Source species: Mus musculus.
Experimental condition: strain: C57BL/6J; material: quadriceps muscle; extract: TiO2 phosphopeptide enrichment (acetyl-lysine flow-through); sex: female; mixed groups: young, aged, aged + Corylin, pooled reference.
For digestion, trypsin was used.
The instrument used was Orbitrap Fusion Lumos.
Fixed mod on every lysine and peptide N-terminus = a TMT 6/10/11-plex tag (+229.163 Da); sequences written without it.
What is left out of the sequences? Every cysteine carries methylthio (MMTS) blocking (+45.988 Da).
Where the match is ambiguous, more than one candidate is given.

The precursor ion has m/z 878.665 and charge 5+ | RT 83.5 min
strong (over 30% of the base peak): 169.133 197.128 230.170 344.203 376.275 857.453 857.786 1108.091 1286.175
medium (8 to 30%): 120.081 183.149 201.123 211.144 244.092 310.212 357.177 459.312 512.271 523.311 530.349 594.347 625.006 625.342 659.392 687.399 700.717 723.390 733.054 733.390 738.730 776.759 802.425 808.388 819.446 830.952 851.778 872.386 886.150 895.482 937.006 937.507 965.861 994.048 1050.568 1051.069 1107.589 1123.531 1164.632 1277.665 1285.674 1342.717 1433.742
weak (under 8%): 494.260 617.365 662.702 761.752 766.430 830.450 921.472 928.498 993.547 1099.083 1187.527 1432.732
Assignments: 376.275 y1; 523.311 y2; 594.347 y3; 723.390 y4; 872.386 y5; 1187.527 y8; 687.399 b4; 344.203 b4++; 802.425 b5; 830.450 b10++; 937.006 b12++; 625.006 b12+++; 993.547 b13++; 662.702 b13+++; 1050.568 b14++; 700.717 b14+++; 1107.589 b15++; 738.730 b15+++; 1285.674 b18++; 857.453 b18+++; 459.312 y2-CH4SO; 530.349 y3-CH4SO; 659.392 y4-CH4SO; 808.388 y5-CH4SO; 921.472 y6-CH4SO; 1123.531 y8-CH4SO; 1432.732 y11-CH4SO; 928.498 b12-NH3++; 1099.083 b15-NH3++; 310.212 internal IPV; 357.177 internal IQD; 512.271 internal PVLSD; 230.170 tag ion; 625.342 b12+++ iso1; 830.952 b10++ iso1; 857.786 b18+++ iso1; 937.507 b12++ iso1; 994.048 b13++ iso1; 1051.069 b14++ iso1; 1108.091 b15++ iso1; 1286.175 b18++ iso1; 1433.742 y11-CH4SO iso1
Top hit: VRSN[Deamidated]DKELEEVNLNNIQDIPIPVLSDLCEAM[Oxidation]K
Est. probability: 0.90
Modified residues: deamidation on N4 and oxidation on M31
Cleavages seen: 14 of 31
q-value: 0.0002
Protein: Tropomodulin-4 (Tmod4, Q9JLH8)
Neutral mass: 4388.289 Da